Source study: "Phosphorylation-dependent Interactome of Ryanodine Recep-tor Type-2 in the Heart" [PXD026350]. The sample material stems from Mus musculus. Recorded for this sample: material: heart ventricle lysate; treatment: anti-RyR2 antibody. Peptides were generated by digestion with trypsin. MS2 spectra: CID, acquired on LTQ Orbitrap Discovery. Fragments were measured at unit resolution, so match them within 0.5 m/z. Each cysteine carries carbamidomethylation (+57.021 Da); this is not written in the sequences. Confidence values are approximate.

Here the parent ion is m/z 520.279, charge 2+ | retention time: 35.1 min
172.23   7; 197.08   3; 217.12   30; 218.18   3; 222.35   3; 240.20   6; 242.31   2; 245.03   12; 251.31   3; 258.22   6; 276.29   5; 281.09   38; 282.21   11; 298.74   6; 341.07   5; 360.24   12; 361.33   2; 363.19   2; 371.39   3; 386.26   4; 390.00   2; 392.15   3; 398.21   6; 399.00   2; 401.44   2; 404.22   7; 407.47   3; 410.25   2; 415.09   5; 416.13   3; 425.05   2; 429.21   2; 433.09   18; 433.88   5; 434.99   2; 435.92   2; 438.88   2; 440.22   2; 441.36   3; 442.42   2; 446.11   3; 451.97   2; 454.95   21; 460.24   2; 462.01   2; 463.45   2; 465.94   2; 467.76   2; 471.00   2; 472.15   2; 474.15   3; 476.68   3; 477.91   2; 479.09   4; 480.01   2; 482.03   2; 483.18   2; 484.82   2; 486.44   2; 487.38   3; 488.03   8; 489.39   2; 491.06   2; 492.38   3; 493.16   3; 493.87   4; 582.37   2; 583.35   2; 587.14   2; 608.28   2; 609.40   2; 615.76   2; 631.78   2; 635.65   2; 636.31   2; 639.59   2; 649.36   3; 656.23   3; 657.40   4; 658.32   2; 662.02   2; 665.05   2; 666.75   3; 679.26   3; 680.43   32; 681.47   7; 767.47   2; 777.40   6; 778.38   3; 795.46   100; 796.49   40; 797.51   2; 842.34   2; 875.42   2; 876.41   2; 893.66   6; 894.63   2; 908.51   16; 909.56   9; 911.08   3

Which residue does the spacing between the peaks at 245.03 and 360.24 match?
A difference of 115.21 is observed; it matches aspartate (D), residue mass 115.03.

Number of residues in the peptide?
8 residues in total.

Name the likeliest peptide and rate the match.
MLDYLKEK (0.95)

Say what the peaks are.
ion	m/z
y6	795.46
y6 13C	796.49
y5	680.43
a2	217.12
y7^2+	454.95
y7	908.51
b3	360.24
b2	245.03
y7 13C	909.56
y5 13C	681.47
y3	404.22
y6-H2O	777.40
y2-H2O	258.22
y2	276.29
y3-H2O	386.26
b5	636.31
b3 13C	361.33

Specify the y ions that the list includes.
y2, y3, y5, y6 and y7.

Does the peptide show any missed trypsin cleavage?
The chain stayed uncut after K6, which makes 1.

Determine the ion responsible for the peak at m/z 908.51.
That's y7 at m/z 908.51, in other words the last 7 residues (LDYLKEK), charge 1+.

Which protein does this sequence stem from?
Ryanodine receptor 2 (Ryr2, E9Q401), residues 3776 to 3783 (not unique: other genes encoding it, 1).